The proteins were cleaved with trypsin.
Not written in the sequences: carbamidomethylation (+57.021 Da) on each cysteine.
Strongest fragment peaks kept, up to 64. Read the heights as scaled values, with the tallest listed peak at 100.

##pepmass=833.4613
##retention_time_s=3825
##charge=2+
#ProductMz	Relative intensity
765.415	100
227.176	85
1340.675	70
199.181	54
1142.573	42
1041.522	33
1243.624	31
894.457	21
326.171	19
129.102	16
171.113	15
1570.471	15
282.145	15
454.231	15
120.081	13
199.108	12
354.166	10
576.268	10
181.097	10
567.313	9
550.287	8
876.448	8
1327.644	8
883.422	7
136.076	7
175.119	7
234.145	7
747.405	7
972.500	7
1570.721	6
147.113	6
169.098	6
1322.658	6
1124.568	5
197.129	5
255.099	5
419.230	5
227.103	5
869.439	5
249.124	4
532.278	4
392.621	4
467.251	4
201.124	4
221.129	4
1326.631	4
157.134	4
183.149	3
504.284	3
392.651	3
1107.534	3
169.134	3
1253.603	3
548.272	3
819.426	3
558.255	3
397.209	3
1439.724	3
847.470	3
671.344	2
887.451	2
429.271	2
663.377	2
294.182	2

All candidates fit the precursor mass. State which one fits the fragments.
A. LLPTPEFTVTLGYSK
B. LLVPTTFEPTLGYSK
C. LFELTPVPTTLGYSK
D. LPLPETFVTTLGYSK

Answer: B
A count of matched b and y ions gives 7 for A, 12 for B, 5 for C and 5 for D.

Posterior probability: 0.99
Fragment ions: 120.081 [immonium F], 129.102 [y1-H2O], 136.076 [immonium Y], 147.113 [y1], 169.134 [int VP-CO], 171.113 [int LG], 181.097 [int PT-H2O], 197.129 [int VP], 199.108 [int PT], 199.181 [a2], 221.129 [int TF-CO], 227.103 [int EP], 227.176 [b2], 234.145 [y2], 249.124 [int TF], 397.209 [y3], 454.231 [y4], 532.278 [int PTLGY], 550.287 [y5-NH3], 567.313 [y5], 576.268 [int PTTFE], 747.405 [y7-H2O], 765.415 [y7], 876.448 [y8-H2O], 894.457 [y8], 1041.522 [y9], 1124.568 [y10-H2O], 1142.573 [y10], 1243.624 [y11], 1322.658 [y12-H2O], 1340.675 [y12]